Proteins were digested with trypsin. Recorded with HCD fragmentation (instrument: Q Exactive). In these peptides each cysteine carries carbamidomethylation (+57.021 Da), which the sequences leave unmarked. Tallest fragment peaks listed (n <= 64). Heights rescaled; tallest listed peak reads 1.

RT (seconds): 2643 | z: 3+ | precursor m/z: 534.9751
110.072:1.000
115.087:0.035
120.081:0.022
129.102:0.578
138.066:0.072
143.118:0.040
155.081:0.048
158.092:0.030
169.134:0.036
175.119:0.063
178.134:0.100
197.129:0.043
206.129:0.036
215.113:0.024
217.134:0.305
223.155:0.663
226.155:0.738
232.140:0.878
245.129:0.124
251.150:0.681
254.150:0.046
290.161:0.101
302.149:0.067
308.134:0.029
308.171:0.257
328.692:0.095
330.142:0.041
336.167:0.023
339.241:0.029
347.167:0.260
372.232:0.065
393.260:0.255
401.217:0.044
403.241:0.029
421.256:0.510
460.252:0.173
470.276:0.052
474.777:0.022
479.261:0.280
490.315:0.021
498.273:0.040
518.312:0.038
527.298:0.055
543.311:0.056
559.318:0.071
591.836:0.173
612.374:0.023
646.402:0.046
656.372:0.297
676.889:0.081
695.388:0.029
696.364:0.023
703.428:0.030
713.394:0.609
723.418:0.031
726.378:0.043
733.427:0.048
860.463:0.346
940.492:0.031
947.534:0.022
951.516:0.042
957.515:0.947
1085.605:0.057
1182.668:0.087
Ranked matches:
* HLGIPKPFGPVIN[Deamidated]GR	99%
Error: -0.5 ppm
Share of listed intensity explained: 90%
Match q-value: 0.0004
Taxon: Homo sapiens
Precursor neutral mass: 1601.903 Da
Order not shown by the fragments: none
Assignments: Imm-H (110.07), Imm-F (120.08), internal GP (155.08), y1-NH3 (158.09), internal PV-CO (169.13), y1 (175.12), internal PV (197.13), y2-NH3 (215.11), internal PF-CO (217.13), a2 (223.16), internal PK (226.16), y2 (232.14), internal PF (245.13), b2 (251.15), internal GPV (254.15), b3-H2O (290.16), internal PFG (302.15), b3 (308.17), y6^2+ (328.69), y3-NH3 (330.14), internal IPK (339.24), y3 (347.17), b7^2+ (372.23), a4 (393.26), internal FGPV (401.22), b4-H2O (403.24), b4 (421.26), y4 (460.25), internal PKPF (470.28), y9^2+ (479.26), a5 (490.32), internal PFGPV (498.27), b5 (518.31), internal PKPFG (527.30), y10^2+ (543.31), y5 (559.32), y11^2+ (591.84), b6 (646.40), y6 (656.37), y13^2+ (676.89), y7-NH3 (696.36), y7 (713.39), y14^2+ (733.43), y8 (860.46), y9-NH3 (940.49), y9 (957.52), y10 (1085.61), y11 (1182.67)